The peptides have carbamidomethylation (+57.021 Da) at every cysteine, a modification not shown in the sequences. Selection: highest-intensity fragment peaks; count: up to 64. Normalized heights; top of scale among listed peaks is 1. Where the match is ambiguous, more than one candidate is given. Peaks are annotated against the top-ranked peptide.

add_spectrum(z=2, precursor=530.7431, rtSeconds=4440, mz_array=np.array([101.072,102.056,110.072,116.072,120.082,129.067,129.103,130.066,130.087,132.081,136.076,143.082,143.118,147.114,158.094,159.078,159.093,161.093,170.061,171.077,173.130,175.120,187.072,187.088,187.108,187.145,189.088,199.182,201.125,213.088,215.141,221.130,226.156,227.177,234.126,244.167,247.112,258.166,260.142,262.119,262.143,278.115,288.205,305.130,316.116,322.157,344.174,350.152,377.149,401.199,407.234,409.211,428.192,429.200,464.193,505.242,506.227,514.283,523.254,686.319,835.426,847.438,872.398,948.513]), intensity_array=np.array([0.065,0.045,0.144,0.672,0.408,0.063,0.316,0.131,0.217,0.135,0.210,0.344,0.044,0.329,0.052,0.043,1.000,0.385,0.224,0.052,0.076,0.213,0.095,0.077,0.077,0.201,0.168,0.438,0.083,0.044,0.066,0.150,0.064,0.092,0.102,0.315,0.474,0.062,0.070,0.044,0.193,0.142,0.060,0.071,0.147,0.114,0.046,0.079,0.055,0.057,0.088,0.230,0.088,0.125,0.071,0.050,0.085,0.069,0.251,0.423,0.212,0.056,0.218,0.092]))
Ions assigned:
y1: 147.114
y2: 262.143
y3: 409.211
y4: 523.254
y5: 686.319
y6: 872.398
b2: 189.088
y1-H2O: 129.103
y1-NH3: 130.087
y4-H2O: 505.242
y4-NH3: 506.227
y6-NH3(2+): 428.192
b2-H2O: 171.077
a2: 161.093
internal NFD: 377.149
internal WYN: 464.193
immonium F: 120.082
immonium Y: 136.076
immonium W: 159.093
Peptide matches:
* STWYNFDK (99%)
Mods: none
Formula: C50H65N11O15
Theoretical neutral mass: 1059.4662 Da
Matched intensity: 44%
Backbone bonds with an ion: 6 of 7
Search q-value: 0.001
Species: Candida albicans

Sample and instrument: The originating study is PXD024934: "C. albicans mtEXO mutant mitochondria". Organism: Candida albicans. The sample: material: isolated mitochondria; extract: FASP trypsin digest. enzyme=trypsin. Instrument: LTQ Orbitrap Elite, HCD.